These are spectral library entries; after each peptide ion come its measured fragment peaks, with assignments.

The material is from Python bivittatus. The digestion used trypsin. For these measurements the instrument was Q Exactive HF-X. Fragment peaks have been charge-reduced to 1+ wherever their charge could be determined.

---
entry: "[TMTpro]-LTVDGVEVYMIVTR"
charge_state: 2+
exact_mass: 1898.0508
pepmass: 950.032
productMz: [110.072, 120.081, 136.076, 158.093, 175.119, 183.149, 197.129, 201.123, 230.170, 232.177, 233.180, 259.140, 288.203, 305.214, 323.225, 375.235, 388.288, 390.303, 404.283, 418.298, 451.320, 475.319, 488.320, 505.332, 519.347, 531.383, 564.405, 580.364, 590.420, 602.420, 604.400, 618.415, 689.453, 690.454, 693.446, 733.442, 760.492, 782.423, 785.529, 790.464, 802.532, 803.538, 861.537, 881.492, 889.531, 922.613, 1010.535, 1018.574, 1083.571, 1117.642, 1166.624, 1280.703, 1281.645, 1380.724, 1481.766, 1594.849, 1669.895, 1720.907, 1721.889, 1724.910, 1737.921, 1742.937, 1881.048, 1899.056]
y: [7, 8, 7, 2, 11, 2, 1, 2, 12, 2, 5, 2, 3, 11, 9, 2, 3, 7, 3, 22, 16, 2, 1, 2, 6, 4, 2, 2, 2, 4, 2, 2, 3, 5, 2, 12, 2, 2, 5, 3, 2, 5, 2, 7, 7, 2, 3, 10, 1, 10, 43, 4, 10, 5, 19, 3, 3, 2, 2, 7, 25, 78, 4, 100]
ion: [null, null, "Y immonium", "y1-NH3", "y1", null, null, null, null, null, null, "y2-NH3", null, "tag ion", null, "y3", null, "a1", null, "b1", null, null, "y4", null, "b2", null, null, null, "a3", null, null, "b3", null, null, null, "b4", null, "y6", null, "b5", null, null, "a6", "y7", "b6", null, "y8", "b7", null, "b8", "y10", "b9", "y11", "y12", "y13", null, null, null, null, null, null, null, null, "parent"]
Probability: 0.99

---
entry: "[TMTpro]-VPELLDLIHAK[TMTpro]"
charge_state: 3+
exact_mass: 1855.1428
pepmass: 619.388
productMz: [110.072, 157.133, 185.128, 201.087, 209.103, 215.139, 227.103, 230.170, 233.180, 243.134, 258.108, 259.092, 267.109, 305.214, 312.119, 323.225, 340.187, 342.202, 376.251, 376.288, 388.288, 404.283, 451.320, 486.808, 505.294, 522.357, 568.298, 576.368, 604.362, 630.378, 659.416, 681.381, 732.421, 743.462, 772.500, 811.466, 842.559, 845.504, 856.546, 916.486, 916.543, 944.523, 971.572, 972.576, 1000.611, 1008.543, 1064.562, 1077.568, 1082.583, 1084.659, 1100.644, 1197.741, 1237.704, 1238.705, 1366.745, 1453.877, 1479.829, 1607.889, 1696.013, 1701.028, 1718.917, 1736.932, 1807.965, 1857.152]
y: [44, 9, 8, 4, 6, 6, 5, 12, 5, 8, 4, 4, 6, 15, 4, 21, 6, 5, 8, 11, 5, 55, 38, 4, 47, 53, 14, 4, 33, 31, 84, 4, 51, 35, 12, 4, 6, 10, 10, 5, 5, 7, 18, 24, 4, 4, 7, 28, 72, 16, 19, 9, 5, 100, 7, 9, 8, 15, 5, 6, 4, 6, 5, 8]
ion: ["H immonium", null, null, null, null, null, null, null, null, null, null, null, null, "tag ion", null, null, "int. PEL", "int. LLD", null, "a1", null, "b1", "y1", null, null, "y2", "int. PELLD", null, null, "b3", "y3", "int. PELLDL", null, "b4", "y4", null, null, null, "b5", null, null, null, "b6", null, "y6", null, null, null, null, "b7", null, "b8", null, null, null, null, null, null, null, null, null, null, null, null]
Probability: 0.99

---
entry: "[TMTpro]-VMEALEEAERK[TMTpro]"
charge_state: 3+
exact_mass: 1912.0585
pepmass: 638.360
productMz: [110.072, 120.081, 155.081, 175.119, 226.119, 230.170, 233.180, 305.214, 323.225, 347.236, 348.220, 358.212, 373.154, 376.288, 388.288, 404.283, 418.298, 424.182, 451.320, 488.181, 535.321, 564.404, 592.411, 607.420, 616.435, 661.457, 664.365, 720.473, 732.303, 735.403, 790.474, 807.500, 845.386, 848.487, 857.527, 937.545, 944.454, 1065.584, 1094.586, 1116.671, 1122.680, 1178.679, 1249.707, 1276.806, 1324.638, 1354.669, 1378.747, 1481.765, 1509.790, 1528.780, 1575.762, 1583.795, 1593.791, 1600.820, 1603.832, 1604.828, 1628.817, 1683.902, 1735.905, 1739.918, 1753.930, 1757.944, 1785.939, 1914.066]
y: [15, 4, 7, 3, 5, 10, 4, 19, 4, 9, 3, 3, 3, 5, 5, 11, 4, 6, 15, 7, 3, 3, 4, 6, 4, 6, 8, 3, 3, 11, 3, 6, 3, 5, 5, 4, 3, 3, 4, 5, 8, 3, 9, 8, 5, 8, 5, 13, 7, 6, 4, 9, 19, 32, 8, 15, 6, 7, 3, 11, 35, 100, 5, 78]
ion: [null, null, null, null, null, null, null, "tag ion", null, null, null, null, null, "a1", null, "b1", null, null, "y1", null, "b2", null, null, "y2", null, null, "b3", null, null, "b4", "y4-NH3", "y4", null, "b5", null, null, null, "y6", null, null, null, "y7", "y8", null, null, null, "y9", null, "y10", null, null, null, null, null, null, null, null, null, null, null, null, null, null, null]
Probability: 0.99